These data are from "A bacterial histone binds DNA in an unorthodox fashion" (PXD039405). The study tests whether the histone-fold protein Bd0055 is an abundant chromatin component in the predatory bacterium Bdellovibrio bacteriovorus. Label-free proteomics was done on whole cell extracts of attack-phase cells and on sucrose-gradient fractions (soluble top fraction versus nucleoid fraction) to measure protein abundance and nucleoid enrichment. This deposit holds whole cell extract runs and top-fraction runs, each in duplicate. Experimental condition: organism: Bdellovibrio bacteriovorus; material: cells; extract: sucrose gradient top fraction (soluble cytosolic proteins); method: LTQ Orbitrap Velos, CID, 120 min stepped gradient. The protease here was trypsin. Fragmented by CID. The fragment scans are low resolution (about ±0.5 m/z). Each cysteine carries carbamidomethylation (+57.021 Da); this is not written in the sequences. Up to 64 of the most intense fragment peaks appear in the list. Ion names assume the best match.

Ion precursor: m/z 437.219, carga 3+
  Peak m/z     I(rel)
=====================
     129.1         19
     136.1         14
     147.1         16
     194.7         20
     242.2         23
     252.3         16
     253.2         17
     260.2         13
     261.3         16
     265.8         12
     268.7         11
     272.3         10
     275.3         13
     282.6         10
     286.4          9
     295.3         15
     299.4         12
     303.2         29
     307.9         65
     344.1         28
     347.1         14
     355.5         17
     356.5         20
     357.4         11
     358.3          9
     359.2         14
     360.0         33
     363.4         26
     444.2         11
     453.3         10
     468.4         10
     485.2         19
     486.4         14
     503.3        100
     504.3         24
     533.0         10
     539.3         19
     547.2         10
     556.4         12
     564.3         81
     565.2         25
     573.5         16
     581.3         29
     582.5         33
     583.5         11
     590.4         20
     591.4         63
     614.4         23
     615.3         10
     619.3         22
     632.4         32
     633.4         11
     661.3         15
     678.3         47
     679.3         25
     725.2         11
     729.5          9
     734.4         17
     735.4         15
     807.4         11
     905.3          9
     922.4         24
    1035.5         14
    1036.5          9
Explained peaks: y1+ +K 147.1 | y2+ +K 275.3 | y3++ +L 194.7 | y4+ +D 503.3 | y4++ 252.3 | y5+ +E 632.4 | b4+ 564.3 | b4++ 282.6 | b5+ +N 678.3 | b6+ +E 807.4 | b7+ +D 922.4 | b8+ +L 1035.5 | b9++ +K 582.5 | y1-H2O+ 129.1 | y5-H2O++ 307.9 | b4-NH3+ 547.2 | immonium Y 136.1 | y4+ isotope 504.3 | b4+ isotope 565.2 | y5+ isotope 633.4 | b5+ isotope 679.3 | b8+ isotope 1036.5
Sequence: YRDENEDLKK
Reliability: firm, 99%
Runners-up: none in contention
Mods: none; Intensity explained: 46%; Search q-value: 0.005; From protein: Uncharacterized protein (B9G79_05855, A0A1Z3N6P9); Residues: 203-212; Neutral mass: 1308.635 Da